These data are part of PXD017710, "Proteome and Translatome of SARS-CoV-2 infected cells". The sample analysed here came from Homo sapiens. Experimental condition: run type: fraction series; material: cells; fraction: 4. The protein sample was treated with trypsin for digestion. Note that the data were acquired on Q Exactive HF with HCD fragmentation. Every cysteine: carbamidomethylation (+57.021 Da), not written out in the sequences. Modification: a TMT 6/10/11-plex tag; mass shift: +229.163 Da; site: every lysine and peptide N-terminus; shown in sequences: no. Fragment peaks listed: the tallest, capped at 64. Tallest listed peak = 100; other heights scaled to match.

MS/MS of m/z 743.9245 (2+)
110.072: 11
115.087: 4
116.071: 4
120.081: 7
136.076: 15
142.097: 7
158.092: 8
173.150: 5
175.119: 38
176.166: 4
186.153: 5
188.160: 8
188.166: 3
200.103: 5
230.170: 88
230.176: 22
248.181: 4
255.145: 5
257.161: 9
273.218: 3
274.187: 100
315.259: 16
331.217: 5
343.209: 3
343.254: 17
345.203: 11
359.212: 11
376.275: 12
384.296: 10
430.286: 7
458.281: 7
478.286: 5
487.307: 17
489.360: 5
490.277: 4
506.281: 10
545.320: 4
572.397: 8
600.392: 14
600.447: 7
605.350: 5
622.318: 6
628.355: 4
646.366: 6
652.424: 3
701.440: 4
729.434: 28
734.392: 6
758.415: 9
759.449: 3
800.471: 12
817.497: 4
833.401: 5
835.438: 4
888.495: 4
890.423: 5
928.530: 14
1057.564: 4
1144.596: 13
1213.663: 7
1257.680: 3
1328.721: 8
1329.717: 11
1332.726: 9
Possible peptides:
  ISGIEAQLGDVR | near certain
Chemical formula: C61[13C]4H112N17[15N]O21; Calculated monoisotopic mass: 1485.8354 Da; Error: -0.6 ppm; Matched intensity: 59%; Bond coverage: 9 of 11; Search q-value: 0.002; Observed mass: 1485.834 Da; Stretches of unproven order: L8-D10
Peak assignments: y(1)-NH3+ 158.092; y(1)+ 175.119; internal AQ 200.103; cleaved tag 230.170; y(2)-NH3+ 257.161; y(2)+ 274.187; a(1)+ 315.259; b(1)+ 343.254; b(2)+ 430.286; b(3)+ 487.307; a(4)+ 572.397; b(4)+ 600.392; a(5)+ 701.440; b(5)+ 729.434; y(7)+ 758.415; b(6)+ 800.471; b(7)+ 928.530; y(10)+ 1057.564; y(11)+ 1144.596; b(10)+ 1213.663